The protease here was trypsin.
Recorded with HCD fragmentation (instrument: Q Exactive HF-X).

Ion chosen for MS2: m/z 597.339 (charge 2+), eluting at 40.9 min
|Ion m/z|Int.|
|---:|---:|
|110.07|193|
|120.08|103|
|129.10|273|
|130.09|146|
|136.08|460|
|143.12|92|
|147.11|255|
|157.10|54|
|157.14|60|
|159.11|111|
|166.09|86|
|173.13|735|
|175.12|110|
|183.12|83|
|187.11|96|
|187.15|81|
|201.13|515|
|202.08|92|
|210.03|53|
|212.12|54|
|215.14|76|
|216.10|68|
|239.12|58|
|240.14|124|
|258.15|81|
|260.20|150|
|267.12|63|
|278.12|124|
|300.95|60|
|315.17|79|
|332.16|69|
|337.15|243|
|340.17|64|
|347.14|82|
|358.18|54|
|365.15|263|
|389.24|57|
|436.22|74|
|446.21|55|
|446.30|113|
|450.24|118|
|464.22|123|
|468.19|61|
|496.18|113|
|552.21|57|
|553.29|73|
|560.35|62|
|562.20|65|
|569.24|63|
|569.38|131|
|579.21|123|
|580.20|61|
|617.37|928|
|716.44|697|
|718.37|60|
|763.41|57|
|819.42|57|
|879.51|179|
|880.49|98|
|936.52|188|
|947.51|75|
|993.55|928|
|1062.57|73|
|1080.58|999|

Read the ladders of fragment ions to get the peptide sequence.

The precursor, m/z 597.339 with charge state 2+, has neutral mass 1192.663 Da.

y ions in order from the C-terminus, measured from water plus a proton (19.018):
y1 147.11: +128.09 = K
y2 260.20: +113.09 = L/I
y4 446.30: +186.10 = a gap, perhaps S + V
y5 560.35: +114.05 = N
y6 617.37: +57.02 = G
y7 716.44: +99.07 = V
y8 879.51: +163.07 = Y
y9 936.52: +57.01 = G
y10 993.55: +57.03 = G
y11 1080.58: +87.03 = S
The whole peptide (MH+) lies 113.09 above the last y ion, matching L/I

b series read N-terminus first; origin at a proton (1.007):
b2 201.13: +200.12 = a gap, perhaps L/I + S, or T + V
b3 258.15: +57.02 = G
b4 315.17: +57.02 = G

Reading, N- to C-terminus: LSGGYVGN{186.10}LK (unresolved stretches are given as masses). Read L as L or I.

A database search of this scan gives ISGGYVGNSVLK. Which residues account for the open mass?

The gap of 186.10 is SV, calculated 186.100.
The whole peptide comes to 1192.645 Da, against 1192.663 measured.

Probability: 0.99
Fragment matches: 1080.58 -> y11; 617.37 -> y6; 993.55 -> y10; 173.13 -> a2; 716.44 -> y7; 201.13 -> b2; 136.08 -> immonium Y; 129.10 -> y1-H2O; 365.15 -> int. SGGY; 147.11 -> y1; 936.52 -> y9; 879.51 -> y8; 260.20 -> y2; 130.09 -> y1-NH3; 278.12 -> int. GGY; 240.14 -> b3-H2O; 446.30 -> y4; 159.11 -> int. SV-CO; 187.11 -> int. SV; 202.08 -> int. NS; 183.12 -> b2-H2O; 258.15 -> b3; 315.17 -> b4; 1062.57 -> y11-H2O; 560.35 -> y5; 358.18 -> int. VGNS; 157.10 -> int. VG